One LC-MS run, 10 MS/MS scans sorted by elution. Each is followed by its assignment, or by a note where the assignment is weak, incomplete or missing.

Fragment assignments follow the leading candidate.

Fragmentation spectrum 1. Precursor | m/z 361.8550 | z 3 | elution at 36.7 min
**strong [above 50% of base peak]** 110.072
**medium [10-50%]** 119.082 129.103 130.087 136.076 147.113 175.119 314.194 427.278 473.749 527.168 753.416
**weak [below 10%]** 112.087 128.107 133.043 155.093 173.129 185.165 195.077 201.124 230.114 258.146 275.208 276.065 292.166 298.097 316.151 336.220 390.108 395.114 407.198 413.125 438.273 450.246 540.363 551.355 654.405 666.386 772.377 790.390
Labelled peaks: 110.072 imm H, 175.119 y1, 427.278 y3-NH3, 314.194 y2-NH3, 473.749 y7 2+, 527.168 b4, 336.220 y5 2+, 298.097 b2, 413.125 b3, 133.043 imm C(cam), 390.108 C(+57.02)DN internal, 112.087 imm R-NH3, 276.065 C(+57.02)D internal, 540.363 y4-NH3, 395.114 b3-H2O, 654.405 y5-NH3
Leading candidate: HC(+57.02)DNLLRR (high, 99%)
PTMs: carbamidomethylation on C2
Chemical formula: C43H74N18O13S
Measured neutral mass: 1082.543 Da
Probably mixed in: VTQSDLYKK, 3+, precursor 361.20. Ions: 147.113 y1, 201.124 b2, 275.208 y2, 438.273 y3, 551.355 y4, 666.386 y5, 753.416 y6

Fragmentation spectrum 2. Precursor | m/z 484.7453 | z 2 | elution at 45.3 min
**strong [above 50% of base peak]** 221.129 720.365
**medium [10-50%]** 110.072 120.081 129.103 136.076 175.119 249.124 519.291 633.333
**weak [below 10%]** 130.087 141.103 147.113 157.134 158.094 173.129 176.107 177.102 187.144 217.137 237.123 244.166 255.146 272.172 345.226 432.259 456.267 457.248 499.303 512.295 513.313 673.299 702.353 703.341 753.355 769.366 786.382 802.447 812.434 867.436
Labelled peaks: 221.129 a2, 720.365 y7, 120.081 imm F, 249.124 b2, 633.333 y6, 175.119 y1, 519.291 y5, 703.341 y7-NH3, 432.259 y4, 702.353 y7-H2O, 345.226 y3, 867.436 y8, 158.094 y1-NH3
Leading candidate: TFSNSSGLR (high, 99%)
PTMs: none
Chemical formula: C40H65N13O15
Measured neutral mass: 967.476 Da

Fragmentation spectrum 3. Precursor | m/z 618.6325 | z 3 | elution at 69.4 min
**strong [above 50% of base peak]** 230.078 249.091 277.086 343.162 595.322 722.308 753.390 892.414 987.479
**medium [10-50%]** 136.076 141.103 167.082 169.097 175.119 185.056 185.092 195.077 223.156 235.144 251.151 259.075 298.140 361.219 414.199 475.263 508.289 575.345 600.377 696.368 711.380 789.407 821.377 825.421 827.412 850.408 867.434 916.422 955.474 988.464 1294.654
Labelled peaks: 595.322 y5, 249.091 a2, 753.390 y7, 277.086 b2, 508.289 y4, 259.075 b2-H2O, 867.434 y8, 175.119 y1, 696.368 y6, 789.407 y15 2+, 361.219 y3, 916.422 b8, 850.408 y8-NH3
Leading candidate: M(+15.99)EPVRETGANGTSFSVR (high, 99%)
PTMs: oxidation on M1
Chemical formula: C76H124N24O28S
Measured neutral mass: 1852.876 Da
Probably mixed in: NDIAVGAVC(+57.02)C(+57.02)R, 2+, precursor 617.79. Ions: 230.078 b2, 343.162 b3, 414.199 b4, 722.308 y6, 821.377 y7, 892.414 y8

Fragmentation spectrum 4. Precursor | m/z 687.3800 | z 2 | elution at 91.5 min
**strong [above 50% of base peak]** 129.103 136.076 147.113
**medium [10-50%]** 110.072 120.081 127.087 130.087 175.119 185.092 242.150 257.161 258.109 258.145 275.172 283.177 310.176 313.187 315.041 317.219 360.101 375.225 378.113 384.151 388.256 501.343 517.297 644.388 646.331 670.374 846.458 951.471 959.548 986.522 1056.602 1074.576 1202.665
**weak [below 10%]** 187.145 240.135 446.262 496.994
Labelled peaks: 129.103 y1-H2O, 147.113 y1, 1074.576 y9, 130.087 y1-NH3, 258.145 y2-NH3, 275.172 y2, 257.161 y2-H2O, 846.458 y7, 986.522 b8, 646.331 y5, 283.177 b2-NH3, 959.548 y8, 1202.665 y10, 517.297 y4, 388.256 y3
Leading candidate: (+43.01)-KKDLSLEEIQK (fairly high, 90%)
PTMs: carbamylation on the N-terminus
Chemical formula: C59H104N16O21
Measured neutral mass: 1372.745 Da

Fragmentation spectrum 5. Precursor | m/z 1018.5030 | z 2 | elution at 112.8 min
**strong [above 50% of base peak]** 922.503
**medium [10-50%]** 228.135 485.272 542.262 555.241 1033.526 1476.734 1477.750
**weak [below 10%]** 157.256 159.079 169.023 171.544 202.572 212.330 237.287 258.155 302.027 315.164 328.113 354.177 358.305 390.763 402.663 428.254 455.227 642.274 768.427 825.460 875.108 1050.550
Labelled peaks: 922.503 y10, 485.272 y5, 1033.526 y11-NH3, 1476.734 y15, 228.135 b2, 555.241 PDDVQ internal, 542.262 b6-H2O, 455.227 b5-H2O, 354.177 b4-H2O, 428.254 y4, 768.427 y8, 1050.550 y11, 315.164 b3, 328.113 PDD internal
Leading candidate: (+43.01)-ALSGTSPDDVQPGPSVGPPSK (fairly high, 90%)
PTMs: carbamylation on the N-terminus
Chemical formula: C86H138N24O33
Measured neutral mass: 2034.991 Da

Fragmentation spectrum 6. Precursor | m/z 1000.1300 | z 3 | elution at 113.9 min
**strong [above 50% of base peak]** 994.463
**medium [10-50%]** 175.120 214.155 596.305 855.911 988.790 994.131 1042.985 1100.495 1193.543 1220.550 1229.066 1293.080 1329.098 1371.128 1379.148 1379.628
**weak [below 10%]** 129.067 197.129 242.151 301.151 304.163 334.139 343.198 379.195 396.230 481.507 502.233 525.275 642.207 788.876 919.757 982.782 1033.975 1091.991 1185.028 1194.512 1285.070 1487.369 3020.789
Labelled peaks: 994.463 precursor-NH3 3+, 1042.985 y17 2+, 855.911 y13 2+, 1379.148 y23 2+, 214.155 a2, 1193.543 y19 2+, 1220.550 y20-NH3 2+, 994.131 precursor-H2O 3+, 1100.495 y18 2+, 596.305 b6-NH3, 1229.066 y20 2+, 1293.080 y21 2+, 175.120 y1, 242.151 b2, 919.757 y23 3+, 1091.991 y18-NH3 2+, 1033.975 y17-H2O 2+, 1185.028 y19-NH3 2+, 396.230 b4-H2O, 304.163 y2, 343.198 b3, 525.275 b5-NH3, 301.151 TAQ internal
Leading candidate: QITAQAWDGTTDYQVEETSREREER (fairly high, 90%)
PTMs: none
Chemical formula: C124H192N38O49
Measured neutral mass: 2997.368 Da

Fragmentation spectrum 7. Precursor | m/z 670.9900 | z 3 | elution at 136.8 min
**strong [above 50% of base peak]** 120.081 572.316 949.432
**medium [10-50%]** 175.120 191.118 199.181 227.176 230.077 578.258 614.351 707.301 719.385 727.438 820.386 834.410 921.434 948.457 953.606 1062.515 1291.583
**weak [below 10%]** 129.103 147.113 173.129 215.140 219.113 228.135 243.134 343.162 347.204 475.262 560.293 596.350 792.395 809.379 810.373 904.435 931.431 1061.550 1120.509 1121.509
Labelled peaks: 572.316 y5, 949.432 b7, 120.081 imm F, 707.301 b5, 719.385 y6, 948.457 y8, 820.386 b6, 1291.583 b10, 834.410 y7, 1062.515 b8, 921.434 a7, 175.120 y1, 578.258 b4, 230.077 ND internal, 215.140 EL-CO internal, 243.134 EL internal, 475.262 y4, 347.204 y3, 343.162 IND internal, 792.395 a6, 228.135 IN internal
Leading candidate: RYEEELEINDFPQTAR via the M+1 peak (fairly high, 90%)
PTMs: none
Chemical formula: C87H132N24O31
Measured neutral mass: 2009.948 Da (M+1 peak)

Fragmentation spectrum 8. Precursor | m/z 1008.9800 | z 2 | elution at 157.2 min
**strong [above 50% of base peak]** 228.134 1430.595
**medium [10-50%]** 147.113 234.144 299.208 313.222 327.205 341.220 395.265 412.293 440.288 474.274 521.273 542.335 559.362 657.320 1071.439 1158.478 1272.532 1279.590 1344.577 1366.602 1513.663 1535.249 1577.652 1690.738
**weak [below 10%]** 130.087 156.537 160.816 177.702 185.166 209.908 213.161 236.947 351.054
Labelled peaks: 228.134 b3, 1430.595 y13, 1272.532 y11, 1577.652 y14, 327.205 b4, 299.208 a4, 1158.478 y10, 412.293 a5, 1513.663 y14-CH4SO, 234.144 y2, 1690.738 y15, 440.288 b5, 1071.439 y9, 147.113 y1, 213.161 LV internal, 185.166 LV-CO internal, 130.087 y1-NH3
Leading candidate: GGLVLFSANSNSSC(+57.02)M(+15.99)ELSK (fairly high, 90%)
PTMs: carbamidomethylation on C14 and oxidation on M15
Chemical formula: C83H137N23O31S2
Measured neutral mass: 2015.945 Da

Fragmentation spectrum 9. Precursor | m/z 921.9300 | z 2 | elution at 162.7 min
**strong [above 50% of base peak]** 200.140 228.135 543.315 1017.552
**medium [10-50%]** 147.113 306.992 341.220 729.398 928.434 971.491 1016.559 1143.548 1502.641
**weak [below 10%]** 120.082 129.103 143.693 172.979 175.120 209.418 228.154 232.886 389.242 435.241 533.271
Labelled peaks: 543.315 y5, 200.140 a2, 228.135 b2, 1502.641 y13, 729.398 y6, 341.220 b3, 1143.548 y10, 971.491 y8, 147.113 y1, 129.103 y1-H2O
Leading candidate: NLIDEDGN(+0.98)NQWPEGLK (medium, 80%)
Measured neutral mass: 1841.845 Da

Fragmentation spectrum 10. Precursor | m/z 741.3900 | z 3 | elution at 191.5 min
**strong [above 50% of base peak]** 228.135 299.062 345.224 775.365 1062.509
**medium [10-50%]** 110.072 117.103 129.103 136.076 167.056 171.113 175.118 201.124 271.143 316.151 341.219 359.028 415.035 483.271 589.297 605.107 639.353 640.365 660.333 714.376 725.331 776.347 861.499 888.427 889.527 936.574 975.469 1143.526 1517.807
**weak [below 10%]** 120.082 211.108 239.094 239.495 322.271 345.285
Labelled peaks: 775.365 y7, 228.135 b2, 345.224 y3, 1062.509 y10, 660.333 y6, 201.124 SI internal, 975.469 y9, 888.427 y8, 889.527 b8, 341.219 b3, 175.118 y1, 110.072 imm H, 316.151 SID internal, 589.297 y5, 171.113 GL internal, 211.108 b2-NH3
Leading candidate: VQLVQHAIQAASSIDAEDGLR via the M+1 peak (medium, 65%); alternatively VQLVQHAIQ(+0.98)AASSIDAEDGLR (very low, 25%)
Measured neutral mass: 2221.148 Da (M+1 peak)

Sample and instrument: The sample under study is from Homo sapiens. Experimental condition: strain: HEK293T; material: cells; method: Q Exactive, data-dependent MS/MS. Proteolysis: trypsin. Tandem mass spectra were obtained by HCD.